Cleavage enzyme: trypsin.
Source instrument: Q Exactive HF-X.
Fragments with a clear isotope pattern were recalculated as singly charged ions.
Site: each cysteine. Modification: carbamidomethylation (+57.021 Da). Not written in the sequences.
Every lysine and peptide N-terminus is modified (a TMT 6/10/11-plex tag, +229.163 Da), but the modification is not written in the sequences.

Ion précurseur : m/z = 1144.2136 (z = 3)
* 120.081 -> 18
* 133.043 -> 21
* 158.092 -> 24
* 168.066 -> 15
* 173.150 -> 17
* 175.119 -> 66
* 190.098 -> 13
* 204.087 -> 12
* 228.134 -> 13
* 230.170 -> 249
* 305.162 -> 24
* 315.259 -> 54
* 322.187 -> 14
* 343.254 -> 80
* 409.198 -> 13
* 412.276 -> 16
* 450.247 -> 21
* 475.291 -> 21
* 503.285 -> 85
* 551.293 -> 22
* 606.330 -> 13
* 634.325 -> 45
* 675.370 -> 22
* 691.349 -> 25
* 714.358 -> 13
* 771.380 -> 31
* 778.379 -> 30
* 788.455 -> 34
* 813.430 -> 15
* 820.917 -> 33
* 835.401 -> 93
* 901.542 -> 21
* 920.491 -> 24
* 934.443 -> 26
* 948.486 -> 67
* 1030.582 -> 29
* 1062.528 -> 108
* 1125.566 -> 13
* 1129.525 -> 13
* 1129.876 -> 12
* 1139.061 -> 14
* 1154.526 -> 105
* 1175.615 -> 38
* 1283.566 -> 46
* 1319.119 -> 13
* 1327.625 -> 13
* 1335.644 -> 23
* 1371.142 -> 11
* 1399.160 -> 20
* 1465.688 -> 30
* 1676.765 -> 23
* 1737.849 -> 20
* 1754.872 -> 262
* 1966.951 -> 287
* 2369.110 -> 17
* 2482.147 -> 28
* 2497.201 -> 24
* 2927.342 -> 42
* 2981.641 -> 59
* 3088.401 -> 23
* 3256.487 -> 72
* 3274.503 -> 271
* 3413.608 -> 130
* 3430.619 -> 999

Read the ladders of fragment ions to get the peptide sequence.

The 3+ precursor at m/z 1144.2136 corresponds to a neutral mass of 3429.619 Da.

Starting from water plus a proton (19.018), the y series reads from the C-terminus:
y1 175.119: +156.101 = R
y2 322.187: +147.068 = F
y 450.247: +128.060 = a gap that fits Q, or A + G (order open)
y 551.293: +101.046 = T
y 714.358: +163.065 = Y
y 771.380: +57.022 = G
y 934.443: +163.063 = Y
y 1154.526: +220.083 = a gap that fits G + Y (order open)
y 1283.566: +129.040 = E
y 1754.872: +471.306 = a gap that fits K(+229.16) + N (order open)
y 1966.951: +212.079 = a gap that fits D + P (order open)
y 2369.110: +402.159 = an unassigned stretch
y 3088.401: +719.291 = an unassigned stretch
Step from the last y ion to MH+: 342.23 = L/I with the terminal +229.16

For the b series, read from the N-terminus and start from a proton (1.007):
b1 343.254: +342.247 = L/I with the terminal +229.16
b2 503.285: +160.031 = C(+57.02)
b3 634.325: +131.040 = M
b4 691.349: +57.024 = G
b5 778.379: +87.030 = S
b6 835.401: +57.022 = G
b7 948.486: +113.085 = L/I
b8 1062.528: +114.042 = N
b9 1175.615: +113.087 = L/I
b10 1335.644: +160.029 = C(+57.02)
b 1676.765: +341.121 = an unassigned stretch
b 2497.201: +820.436 = an unassigned stretch

From b 1335.644, y 1966.951 and the neutral mass: 129.04 = E

That gives LCMGSGLNLCE[212.079 Da][471.306 Da]E[220.083 Da]YGYT[128.060 Da]FR; these steps do not settle the rest. Read L as L or I.

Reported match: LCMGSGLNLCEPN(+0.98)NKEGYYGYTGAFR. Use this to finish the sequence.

PN(+0.98) weighs 212.080, for the gap of 212.079.
NK(+229.16) weighs 471.301, for the gap of 471.306.
GY weighs 220.085, for the gap of 220.083.
GA weighs 128.059, for the gap of 128.060.
Its calculated mass is 3429.620 Da, and the precursor gives 3429.619.

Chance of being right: 0.99
Ions assigned: prec+ at 3430.62, y15+ at 1966.95, y13+ at 1754.87, whole tag at 230.17, b8+ at 1062.53, y10+ at 1154.53, b6+ at 835.40, b2+ at 503.29, b1+ at 343.25, b7+ at 948.49, y1+ at 175.12, a1+ at 315.26, y11+ at 1283.57, b3+ at 634.33, b9+ at 1175.62, y12++ at 820.92, y7+ at 771.38, b5+ at 778.38, y8+ at 934.44, b4+ at 691.35, y2-NH3+ at 305.16, a7+ at 920.49, y1-NH3+ at 158.09, b18+ at 2497.20, y25+ at 3088.40, b13+ at 1676.77, b10+ at 1335.64, y5+ at 551.29, a2+ at 475.29, imm C(cam) at 133.04, y4+ at 450.25, y13-NH3+ at 1737.85, y23++ at 1399.16, imm F at 120.08, y18+ at 2369.11, int. PN(+0.98)NKE at 813.43, y2+ at 322.19, b16++ at 1139.06, y6+ at 714.36, a3+ at 606.33, int. LN at 228.13